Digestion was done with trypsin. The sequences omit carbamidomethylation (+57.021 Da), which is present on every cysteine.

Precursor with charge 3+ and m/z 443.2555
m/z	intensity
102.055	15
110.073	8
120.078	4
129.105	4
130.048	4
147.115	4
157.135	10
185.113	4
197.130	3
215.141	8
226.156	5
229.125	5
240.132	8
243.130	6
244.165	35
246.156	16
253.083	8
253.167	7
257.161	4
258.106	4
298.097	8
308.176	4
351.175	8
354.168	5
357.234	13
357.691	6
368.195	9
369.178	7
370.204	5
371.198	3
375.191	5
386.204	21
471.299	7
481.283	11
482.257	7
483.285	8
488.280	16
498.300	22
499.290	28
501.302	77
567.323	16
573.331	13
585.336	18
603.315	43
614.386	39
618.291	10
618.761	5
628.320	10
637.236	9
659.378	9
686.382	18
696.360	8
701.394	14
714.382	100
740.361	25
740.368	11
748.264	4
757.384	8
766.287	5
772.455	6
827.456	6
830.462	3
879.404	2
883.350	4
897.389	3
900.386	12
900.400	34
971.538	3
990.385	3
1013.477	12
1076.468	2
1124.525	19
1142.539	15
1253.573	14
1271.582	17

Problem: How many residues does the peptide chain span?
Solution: 12 residues in total.

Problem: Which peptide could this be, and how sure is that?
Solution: LRVESELGSLPK
Posterior probability: 0.99
Other candidates: none

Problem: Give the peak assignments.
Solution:
147.12 y1
244.17 y2
501.30 y5
614.39 y6
830.46 y8
498.30 b4
585.34 b5
714.38 b6
357.69 b6^2
827.46 b7
129.11 y1-H2O
226.16 y2-H2O
483.29 y5-H2O
253.17 b2-NH3
481.28 b4-NH3
567.32 b5-H2O
696.36 b6-H2O
686.38 a6
102.06 E immonium

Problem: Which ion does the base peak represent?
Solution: Ion b6 is the peak at m/z 714.382: the first 6 residues (LRVESE), charge 1+.

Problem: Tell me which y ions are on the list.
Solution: y1, y2, y5, y6 and y8.

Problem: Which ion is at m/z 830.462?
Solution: The peak at m/z 830.462 is the ion y8, which here means the last 8 residues (SELGSLPK), charge 1+.